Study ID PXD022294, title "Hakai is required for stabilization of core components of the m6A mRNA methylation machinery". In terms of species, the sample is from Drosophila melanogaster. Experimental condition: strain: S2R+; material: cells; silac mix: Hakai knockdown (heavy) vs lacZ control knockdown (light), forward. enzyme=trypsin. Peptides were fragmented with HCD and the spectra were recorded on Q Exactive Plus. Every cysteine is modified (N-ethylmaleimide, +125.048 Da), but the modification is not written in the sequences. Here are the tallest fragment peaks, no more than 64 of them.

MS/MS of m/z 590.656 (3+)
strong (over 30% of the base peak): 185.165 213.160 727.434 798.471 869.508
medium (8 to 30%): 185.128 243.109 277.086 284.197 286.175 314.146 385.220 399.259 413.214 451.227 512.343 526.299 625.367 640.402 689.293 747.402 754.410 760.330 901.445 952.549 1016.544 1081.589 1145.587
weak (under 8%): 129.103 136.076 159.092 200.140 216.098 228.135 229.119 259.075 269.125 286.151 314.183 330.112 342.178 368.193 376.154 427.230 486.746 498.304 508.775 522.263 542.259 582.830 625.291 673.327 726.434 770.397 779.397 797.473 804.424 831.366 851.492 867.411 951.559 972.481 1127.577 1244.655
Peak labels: {"185.13": "y1", "185.17": "a2", "213.16": "b2", "216.10": "internal-SQ", "228.14": "internal-VAG", "229.12": "internal-VE", "243.11": "internal-AGGG", "259.08": "internal-EM[Oxidation]-18", "277.09": "internal-EM[Oxidation]", "284.20": "b3", "286.18": "y2", "376.15": "internal-VEM[Oxidation]", "399.26": "y3", "498.30": "a7", "508.78": "y9^2+", "512.34": "y4", "526.30": "b7", "625.37": "b8", "640.40": "y5", "727.43": "y6", "747.40": "y16-64^2+", "754.41": "b9", "770.40": "y16-18^2+", "779.40": "y16^2+", "798.47": "y7", "851.49": "y8-18", "869.51": "y8", "901.45": "b10", "952.55": "y9-64", "972.48": "b11", "1016.54": "y9", "1081.59": "y10-64", "1127.58": "y10-18", "1145.59": "y10", "1244.66": "y11"}
Possible identities:
#1 LVAGGGAVEM[Oxidation]AASQLLTR[Label:13C(6)15N(4)] (confidence 99%)
Elemental formula: C68[13C]6H130N18[15N]4O25S
Calculated mass: 1768.9381 Da
Explained intensity: 78%
Cleavages seen: 13 of 17
Source protein: T-complex protein 1 subunit gamma (CCT3, P48605)
Order not shown by the fragments: L1-V2, G4-A7